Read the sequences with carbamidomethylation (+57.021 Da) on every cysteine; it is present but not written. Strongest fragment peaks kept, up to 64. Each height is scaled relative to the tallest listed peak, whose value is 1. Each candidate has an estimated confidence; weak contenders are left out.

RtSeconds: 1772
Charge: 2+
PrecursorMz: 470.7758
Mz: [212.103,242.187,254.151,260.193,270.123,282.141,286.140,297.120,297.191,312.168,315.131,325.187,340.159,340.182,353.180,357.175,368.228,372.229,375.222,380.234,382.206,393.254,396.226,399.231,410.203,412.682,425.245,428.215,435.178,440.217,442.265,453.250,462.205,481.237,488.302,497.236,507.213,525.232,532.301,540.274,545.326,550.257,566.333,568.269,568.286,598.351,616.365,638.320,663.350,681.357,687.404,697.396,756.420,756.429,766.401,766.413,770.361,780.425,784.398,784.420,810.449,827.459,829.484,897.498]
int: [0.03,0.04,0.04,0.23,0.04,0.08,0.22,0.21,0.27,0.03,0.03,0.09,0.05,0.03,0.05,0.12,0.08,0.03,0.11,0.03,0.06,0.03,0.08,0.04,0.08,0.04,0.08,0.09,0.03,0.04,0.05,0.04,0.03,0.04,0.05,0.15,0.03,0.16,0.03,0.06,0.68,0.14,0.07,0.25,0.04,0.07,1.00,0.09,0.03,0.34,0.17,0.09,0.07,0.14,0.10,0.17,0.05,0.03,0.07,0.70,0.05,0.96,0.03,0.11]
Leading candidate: LAS[-18.0106]AAGLDLK, 0.90
Modifications: dehydration on S3; Chemical formula: C42H73N11O13; Calculated monoisotopic mass: 939.5389 Da; Error: -2.0 ppm; Matched intensity: 58%; From protein: Acetyltransferase component of pyruvate dehydrogenase complex (CCNA_01803, A0A0H3C893)
Interpreted peaks: y2 at 260.193, y3 at 375.222, y4 at 488.302, y5 at 545.326, y6 at 616.365, y7 at 687.404, y8 at 756.429, y9 at 827.459, b3 at 254.151, b4 at 325.187, b5 at 396.226, b6 at 453.250, b7 at 566.333, b8 at 681.357, y2-H2O at 242.187, y6-H2O at 598.351, y9-NH3 at 810.449, b8-H2O at 663.350, a4 at 297.191, a5 at 368.228, AS[-18.0106]A internal at 212.103, GLD internal at 286.140, AGLD internal at 357.175

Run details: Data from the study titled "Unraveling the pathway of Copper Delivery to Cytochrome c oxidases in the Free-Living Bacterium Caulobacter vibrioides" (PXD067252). The biological material was derived from Caulobacter vibrioides NA1000. The digesting enzyme was trypsin. Mass spectrometer: timsTOF Pro.